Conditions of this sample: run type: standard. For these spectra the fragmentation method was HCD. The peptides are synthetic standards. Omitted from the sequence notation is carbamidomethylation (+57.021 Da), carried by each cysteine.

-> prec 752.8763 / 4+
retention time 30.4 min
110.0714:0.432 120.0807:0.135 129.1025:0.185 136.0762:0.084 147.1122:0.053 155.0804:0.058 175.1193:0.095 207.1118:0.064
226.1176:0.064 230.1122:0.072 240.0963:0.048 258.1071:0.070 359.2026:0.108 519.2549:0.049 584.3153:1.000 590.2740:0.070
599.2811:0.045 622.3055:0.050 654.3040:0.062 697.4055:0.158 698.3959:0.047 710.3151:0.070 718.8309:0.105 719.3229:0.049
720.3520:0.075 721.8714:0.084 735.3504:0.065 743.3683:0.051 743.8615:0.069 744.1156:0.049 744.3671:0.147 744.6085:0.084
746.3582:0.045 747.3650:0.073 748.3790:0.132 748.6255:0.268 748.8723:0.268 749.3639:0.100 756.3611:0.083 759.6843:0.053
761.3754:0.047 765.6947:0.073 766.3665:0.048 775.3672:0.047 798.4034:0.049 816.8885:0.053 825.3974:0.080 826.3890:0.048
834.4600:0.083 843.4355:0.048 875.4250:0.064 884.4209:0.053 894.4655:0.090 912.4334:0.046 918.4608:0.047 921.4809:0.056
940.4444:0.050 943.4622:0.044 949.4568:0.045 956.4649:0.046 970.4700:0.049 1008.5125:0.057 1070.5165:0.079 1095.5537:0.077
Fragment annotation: [(175.12, "y1"), (359.20, "y3"), (584.32, "y5"), (697.41, "y6"), (834.46, "y7"), (921.48, "y8"), (1008.51, "y9"), (1095.55, "y10"), (721.87, "y13++"), (798.40, "y21+++"), (258.11, "b2"), (240.10, "b2-H2O"), (590.27, "b11-NH3++"), (654.30, "b12-NH3++"), (718.83, "b13-NH3++"), (775.37, "b14-NH3++"), (825.40, "b15-H2O++"), (875.43, "b16-NH3++"), (230.11, "a2"), (748.38, "parent-H2O++++"), (748.63, "parent-NH3++++"), (226.12, "internal PQ"), (110.07, "Imm-H"), (120.08, "Imm-F"), (748.87, "parent-NH3++++ M+1")]
Peptide call: QEGTSLKNSHNQEITVFSSSHLPQPSR (highly likely)
Elemental formula: C127H202N40O45; Share of listed intensity explained: 59%; Backbone bonds with an ion: 11 of 26; Observed mass: 3007.476 Da; Order taken from the database: Q1-E2, G3-L6, K7-I14, T15-F17, P23-Q24, P25-S26